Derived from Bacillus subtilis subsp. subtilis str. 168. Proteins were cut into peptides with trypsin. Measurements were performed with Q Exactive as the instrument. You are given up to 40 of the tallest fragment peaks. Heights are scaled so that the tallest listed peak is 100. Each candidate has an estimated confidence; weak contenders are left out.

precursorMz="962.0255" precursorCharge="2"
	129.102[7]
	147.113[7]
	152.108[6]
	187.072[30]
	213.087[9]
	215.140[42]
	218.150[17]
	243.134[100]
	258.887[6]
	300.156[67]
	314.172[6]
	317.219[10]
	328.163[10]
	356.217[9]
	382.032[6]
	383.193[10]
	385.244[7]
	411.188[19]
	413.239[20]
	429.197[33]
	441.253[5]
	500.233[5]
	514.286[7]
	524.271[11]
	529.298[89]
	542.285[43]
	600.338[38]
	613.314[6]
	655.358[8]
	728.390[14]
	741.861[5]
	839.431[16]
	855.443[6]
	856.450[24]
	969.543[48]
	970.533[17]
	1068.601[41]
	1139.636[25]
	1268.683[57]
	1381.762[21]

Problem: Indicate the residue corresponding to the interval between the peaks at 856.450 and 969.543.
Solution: The gap comes to 113.093. The residue that fits is leucine or isoleucine (L/I), residue mass 113.084.

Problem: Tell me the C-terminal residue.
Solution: K, lysine.

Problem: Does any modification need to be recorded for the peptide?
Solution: Modifications to report: none.

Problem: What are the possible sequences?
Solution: IELGEIEAVIQQAPDVAK
Certainty: 99%
Other possibilities: none in contention

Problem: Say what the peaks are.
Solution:
mz,ion
243.134,b2
529.298,y5
300.156,int(ELG)
1268.683,y12
969.543,y9
542.285,b5
215.140,a2
1068.601,y10
600.338,y6
429.197,int(ELGE)
187.072,int(GE)
1139.636,y11
856.450,y8
1381.762,y13
413.239,b4
218.150,y2
839.431,y8-NH3
728.390,y7
524.271,b5-H2O
383.193,int(APDV)
317.219,y3
328.163,int(QQA)
213.087,int(PD)
356.217,b3
655.358,b6
147.113,y1
514.286,a5
129.102,y1-H2O
385.244,a4
314.172,int(IEA)
855.443,b8

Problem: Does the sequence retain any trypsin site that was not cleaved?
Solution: Zero.

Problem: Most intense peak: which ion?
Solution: m/z: 243.134 | Ion: b2 | Description: the first 2 residues (IE), charge 1+

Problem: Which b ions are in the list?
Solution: b2, b3, b4, b5, b6 and b8.